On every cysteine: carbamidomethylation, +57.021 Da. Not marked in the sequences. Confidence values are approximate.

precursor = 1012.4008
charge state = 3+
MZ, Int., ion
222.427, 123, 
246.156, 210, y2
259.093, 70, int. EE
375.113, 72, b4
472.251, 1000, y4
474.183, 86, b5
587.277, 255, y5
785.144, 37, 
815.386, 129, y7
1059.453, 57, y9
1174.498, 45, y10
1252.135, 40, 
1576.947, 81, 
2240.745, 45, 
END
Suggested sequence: DGSDVVEEEAANEEEEEDDEDIDPEAR
Match confidence: 90%
Other contenders: nothing close
Molecular formula: C119H179N31O62; Calculated monoisotopic mass: 3034.1807 Da; Precursor error: -0.0 ppm; Share of listed intensity explained: 86%; Cleavages seen: 8 of 26; Order not fixed by the main ion series: D1-D4, V6-E17, D19-E20, D21-I22, P24-E25, A26-R27

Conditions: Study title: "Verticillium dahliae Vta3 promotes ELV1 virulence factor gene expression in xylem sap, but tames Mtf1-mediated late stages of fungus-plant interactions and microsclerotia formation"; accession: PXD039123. Species: Verticillium dahliae JR2. The sample: strain: JR2; material: mycelium; medium: potato dextrose medium; time: 5 days growth; extract: GFP-Trap pull-down eluate. Enzyme: trypsin. The instrument used was Q Exactive HF. Fragment peaks have been charge-reduced to 1+ wherever their charge could be determined.